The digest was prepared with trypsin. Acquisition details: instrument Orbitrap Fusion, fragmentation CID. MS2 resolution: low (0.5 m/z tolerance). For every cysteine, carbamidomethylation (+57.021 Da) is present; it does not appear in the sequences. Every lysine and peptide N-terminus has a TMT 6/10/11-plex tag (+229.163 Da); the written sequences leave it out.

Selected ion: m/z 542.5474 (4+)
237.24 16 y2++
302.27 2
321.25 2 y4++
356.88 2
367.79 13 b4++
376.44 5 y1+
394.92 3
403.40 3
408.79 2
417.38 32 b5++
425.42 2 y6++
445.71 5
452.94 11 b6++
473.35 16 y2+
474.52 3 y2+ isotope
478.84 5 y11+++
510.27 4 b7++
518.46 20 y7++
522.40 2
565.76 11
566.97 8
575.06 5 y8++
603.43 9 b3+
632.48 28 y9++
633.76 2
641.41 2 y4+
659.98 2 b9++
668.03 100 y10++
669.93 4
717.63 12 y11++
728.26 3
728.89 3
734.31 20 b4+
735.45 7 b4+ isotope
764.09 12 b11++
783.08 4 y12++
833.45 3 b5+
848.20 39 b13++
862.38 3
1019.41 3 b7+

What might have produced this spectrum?
CVNMVADLWHAPAPK
Match probability: 0.99

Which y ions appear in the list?
y1, y2, y4, y6, y7, y8, y9, y10, y11 and y12.

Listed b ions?
b3, b4, b5, b6, b7, b9, b11 and b13.

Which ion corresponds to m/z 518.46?
mz=518.46; ion=y7++; description=the last 7 residues (WHAPAPK), charge 2+